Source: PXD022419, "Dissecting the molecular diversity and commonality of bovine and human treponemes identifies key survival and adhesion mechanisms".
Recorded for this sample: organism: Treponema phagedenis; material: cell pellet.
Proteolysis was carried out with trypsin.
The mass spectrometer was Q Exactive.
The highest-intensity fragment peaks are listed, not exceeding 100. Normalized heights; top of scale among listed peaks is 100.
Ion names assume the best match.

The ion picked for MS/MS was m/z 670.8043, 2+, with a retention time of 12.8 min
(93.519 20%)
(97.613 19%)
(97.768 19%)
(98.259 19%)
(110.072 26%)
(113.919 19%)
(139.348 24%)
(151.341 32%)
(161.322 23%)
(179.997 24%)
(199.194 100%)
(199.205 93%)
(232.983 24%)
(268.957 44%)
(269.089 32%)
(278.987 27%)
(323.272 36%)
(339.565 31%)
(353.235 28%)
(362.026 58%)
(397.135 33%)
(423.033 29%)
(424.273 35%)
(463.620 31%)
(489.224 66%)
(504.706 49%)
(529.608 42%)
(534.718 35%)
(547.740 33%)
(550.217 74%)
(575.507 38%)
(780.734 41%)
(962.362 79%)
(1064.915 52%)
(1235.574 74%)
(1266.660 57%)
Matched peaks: y8 962.362, y9²⁺ 550.217, y4 489.224, imm(H) 110.072
Best match: IKHDQDDGPC[+57.0215]R - 90%
Mods: carbamidomethylation on C10
Theoretical neutral mass: 1339.5939 Da
Matched intensity: 17%
Bonds covered: 3 of 10
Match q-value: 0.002
Neutral mass: 1339.594 Da